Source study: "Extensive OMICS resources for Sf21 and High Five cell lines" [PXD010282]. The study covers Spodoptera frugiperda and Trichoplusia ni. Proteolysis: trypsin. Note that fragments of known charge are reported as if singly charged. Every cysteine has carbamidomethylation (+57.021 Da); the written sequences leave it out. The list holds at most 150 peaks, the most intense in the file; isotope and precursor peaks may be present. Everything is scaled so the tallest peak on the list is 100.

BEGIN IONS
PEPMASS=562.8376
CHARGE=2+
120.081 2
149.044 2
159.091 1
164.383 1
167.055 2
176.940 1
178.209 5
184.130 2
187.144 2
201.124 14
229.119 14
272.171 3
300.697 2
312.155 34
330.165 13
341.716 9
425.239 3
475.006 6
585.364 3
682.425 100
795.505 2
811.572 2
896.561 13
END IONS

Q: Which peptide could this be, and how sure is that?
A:
1. DLTIPSLIPR | confident

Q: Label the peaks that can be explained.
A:
ion	m/z
a(2)	201.124
b(2)	229.119
y(2)	272.171
b(3)-H2O	312.155
b(3)	330.165
y(6)^2	341.716
b(4)-H2O	425.239
y(5)	585.364
y(6)	682.425
y(7)	795.505
y(8)	896.561

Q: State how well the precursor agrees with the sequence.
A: Taking 562.8373 as the calculated m/z, the error equals +0.5 ppm.